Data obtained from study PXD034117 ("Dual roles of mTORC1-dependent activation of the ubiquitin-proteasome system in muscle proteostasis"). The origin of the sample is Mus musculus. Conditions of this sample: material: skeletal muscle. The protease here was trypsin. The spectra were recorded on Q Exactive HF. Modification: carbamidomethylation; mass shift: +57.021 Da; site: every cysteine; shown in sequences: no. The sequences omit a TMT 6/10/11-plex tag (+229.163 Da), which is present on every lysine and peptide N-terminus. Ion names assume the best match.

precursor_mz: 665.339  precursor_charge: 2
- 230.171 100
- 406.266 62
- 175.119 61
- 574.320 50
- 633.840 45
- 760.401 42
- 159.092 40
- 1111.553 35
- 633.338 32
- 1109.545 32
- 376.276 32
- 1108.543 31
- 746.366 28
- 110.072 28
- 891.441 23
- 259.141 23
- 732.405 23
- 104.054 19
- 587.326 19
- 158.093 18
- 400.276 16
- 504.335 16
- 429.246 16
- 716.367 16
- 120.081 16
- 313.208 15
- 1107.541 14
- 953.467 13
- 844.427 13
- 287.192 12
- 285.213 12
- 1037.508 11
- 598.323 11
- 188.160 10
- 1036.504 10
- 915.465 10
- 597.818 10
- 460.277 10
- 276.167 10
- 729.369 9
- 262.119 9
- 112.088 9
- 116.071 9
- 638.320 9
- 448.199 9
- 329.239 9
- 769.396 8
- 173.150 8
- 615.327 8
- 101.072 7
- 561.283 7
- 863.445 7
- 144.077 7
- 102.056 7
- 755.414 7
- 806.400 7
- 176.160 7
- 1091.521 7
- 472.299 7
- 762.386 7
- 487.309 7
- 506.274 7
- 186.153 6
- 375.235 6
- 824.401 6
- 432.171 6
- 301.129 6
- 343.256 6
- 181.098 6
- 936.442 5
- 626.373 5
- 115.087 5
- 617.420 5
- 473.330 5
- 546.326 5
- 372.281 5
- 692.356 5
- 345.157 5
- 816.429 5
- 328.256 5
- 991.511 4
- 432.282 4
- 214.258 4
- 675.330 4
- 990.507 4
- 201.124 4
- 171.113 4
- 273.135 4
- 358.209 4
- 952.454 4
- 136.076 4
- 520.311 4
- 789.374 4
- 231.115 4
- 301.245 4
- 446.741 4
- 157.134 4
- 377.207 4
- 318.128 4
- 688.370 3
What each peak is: 104.054 -> imm M; 112.088 -> imm R-NH3; 120.081 -> imm F; 158.093 -> y1-NH3; 159.092 -> imm W; 175.119 -> y1; 230.171 -> whole tag; 259.141 -> y2-NH3; 276.167 -> y2; 358.209 -> y3-NH3; 375.235 -> y3; 377.207 -> b1; 432.171 -> internal NWM; 448.199 -> internal FNW; 460.277 -> b2-CH4SO; 506.274 -> y4; 574.320 -> b3-CH4SO; 633.338 -> parent-CH4SO++; 633.840 -> parent-CH4SO++ iso1; 638.320 -> b3; 675.330 -> y5-NH3; 692.356 -> y5; 760.401 -> b4-CH4SO; 789.374 -> y6-NH3; 806.400 -> y6; 824.401 -> b4; 891.441 -> b5-CH4SO; 936.442 -> y7-NH3; 953.467 -> y7; 990.507 -> b6-CH4SO; 991.511 -> b6-CH4SO iso1; 1036.504 -> b6-H2O; 1037.508 -> b6-H2O iso1
First choice: M[Oxidation]FNWMVTR
Estimated confidence: 0.99
Mods: oxidation on M1 | Monoisotopic mass: 1328.6572 Da | Intensity explained: 46% | Precursor neutral mass: 1328.663 Da | Order not shown by the fragments: none